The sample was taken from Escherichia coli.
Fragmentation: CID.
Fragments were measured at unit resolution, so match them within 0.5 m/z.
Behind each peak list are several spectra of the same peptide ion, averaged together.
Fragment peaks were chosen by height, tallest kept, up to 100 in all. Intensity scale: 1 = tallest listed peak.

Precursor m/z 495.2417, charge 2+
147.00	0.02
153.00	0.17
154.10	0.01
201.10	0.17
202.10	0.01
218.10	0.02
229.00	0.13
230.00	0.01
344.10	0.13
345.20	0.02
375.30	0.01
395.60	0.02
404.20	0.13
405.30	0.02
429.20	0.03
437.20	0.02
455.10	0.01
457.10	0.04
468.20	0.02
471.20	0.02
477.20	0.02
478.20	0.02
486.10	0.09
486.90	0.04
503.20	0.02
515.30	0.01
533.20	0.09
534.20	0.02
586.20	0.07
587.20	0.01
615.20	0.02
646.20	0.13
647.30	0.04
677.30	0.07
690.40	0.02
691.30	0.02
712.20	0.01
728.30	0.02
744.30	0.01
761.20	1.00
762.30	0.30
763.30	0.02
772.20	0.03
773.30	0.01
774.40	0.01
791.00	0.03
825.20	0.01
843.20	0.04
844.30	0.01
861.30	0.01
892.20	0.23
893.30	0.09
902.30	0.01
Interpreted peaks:
y6 761.20
y6 isotope 762.30
y7 892.20
a2 or y2-NH3 201.10
y5 646.20
y3 404.20
b3 344.10
b2 229.00
y4 533.20
prec-H2O++ 486.10
y7 isotope 893.30
b5 586.20
b4 457.10
y5 isotope 647.30
b7 843.20
a4 429.20
b6 772.20
y3 isotope 405.30
y4 isotope 534.20
b5 isotope 587.20
b6 isotope 773.30
b7 isotope 844.30
First choice: PMDIEWAK, probability 99%
Modified residues: none
Chemical formula: C45H68N10O13S
Explained intensity: 80%
Cleavages seen: 7 of 7
Protein: Phosphoenolpyruvate synthase (ppsA, P23538)
Position in protein: 316-323
Protein's organism: Escherichia coli
Order not shown by the fragments: none